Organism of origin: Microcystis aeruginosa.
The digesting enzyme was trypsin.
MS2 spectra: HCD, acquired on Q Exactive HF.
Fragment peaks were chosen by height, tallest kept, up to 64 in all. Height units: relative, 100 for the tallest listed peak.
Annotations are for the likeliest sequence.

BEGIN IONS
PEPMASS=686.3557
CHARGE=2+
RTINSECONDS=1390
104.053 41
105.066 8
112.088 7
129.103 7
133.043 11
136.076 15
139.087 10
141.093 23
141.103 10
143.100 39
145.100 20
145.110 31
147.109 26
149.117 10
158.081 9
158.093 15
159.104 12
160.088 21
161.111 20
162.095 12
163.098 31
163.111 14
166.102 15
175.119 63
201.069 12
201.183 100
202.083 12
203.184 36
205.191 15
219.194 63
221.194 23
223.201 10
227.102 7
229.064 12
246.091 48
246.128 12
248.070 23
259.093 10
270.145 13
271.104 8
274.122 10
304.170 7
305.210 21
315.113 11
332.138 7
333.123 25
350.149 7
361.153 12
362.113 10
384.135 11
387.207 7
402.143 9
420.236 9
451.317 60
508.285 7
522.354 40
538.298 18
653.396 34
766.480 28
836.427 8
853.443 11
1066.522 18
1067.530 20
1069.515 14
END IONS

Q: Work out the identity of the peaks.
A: 451.317 (y1), 522.354 (y2), 653.396 (y3), 766.480 (y4), 246.091 (b2), 333.123 (b3), 229.064 (b2-NH3), 315.113 (b3-H2O), 361.153 (int(SC[+57.0215]I)), 362.113 (int(NSC[+57.0215])), 387.207 (int(C[+57.0215]IL)), 104.053 (Imm-M), 133.043 (Imm-C(cam)), 305.210 (cleaved tag)

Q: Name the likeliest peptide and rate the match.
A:
- MNSC[+57.0215]ILMAK[+304.2054] | 0.99

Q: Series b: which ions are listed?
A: b2 and b3.

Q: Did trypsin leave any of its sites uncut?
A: Count: 0.

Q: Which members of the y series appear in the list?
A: y1, y2, y3 and y4.